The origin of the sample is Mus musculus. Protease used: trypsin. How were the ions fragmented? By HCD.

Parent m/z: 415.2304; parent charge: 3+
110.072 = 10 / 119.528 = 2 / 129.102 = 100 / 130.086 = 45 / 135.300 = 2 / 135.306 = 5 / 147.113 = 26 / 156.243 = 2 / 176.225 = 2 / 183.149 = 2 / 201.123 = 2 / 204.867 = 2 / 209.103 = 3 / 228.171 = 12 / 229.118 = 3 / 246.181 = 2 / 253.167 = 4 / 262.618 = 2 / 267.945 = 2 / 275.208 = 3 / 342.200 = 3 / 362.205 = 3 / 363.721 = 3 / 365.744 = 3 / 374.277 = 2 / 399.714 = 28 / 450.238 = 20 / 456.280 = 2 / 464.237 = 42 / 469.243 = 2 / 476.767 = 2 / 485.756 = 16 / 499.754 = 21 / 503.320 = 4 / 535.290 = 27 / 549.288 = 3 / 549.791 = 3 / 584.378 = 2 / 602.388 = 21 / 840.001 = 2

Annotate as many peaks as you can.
{"y1-H2O": 129.102, "y1-NH3": 130.086, "y1": 147.113, "y2-H2O": 228.171, "y2": 246.181, "b2-NH3": 253.167, "b5^2+": 342.200, "b6^2+": 399.714, "b7^2+": 464.237, "b8^2+": 499.754, "b9^2+": 549.288, "b9^2+ isotope": 549.791}

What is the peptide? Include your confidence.
IRQERDEAVK, 99%

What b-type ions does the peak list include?
b5, b6, b7, b8 and b9.

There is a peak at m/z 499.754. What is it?
The ion observed at m/z 499.754 is b8^2+. It represents the first 8 residues (IRQERDEA), charge 2+.

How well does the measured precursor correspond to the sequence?
+1.1 ppm, based on a calculated m/z of 415.2300.

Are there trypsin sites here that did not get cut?
2 left uncut: after R2 and R5.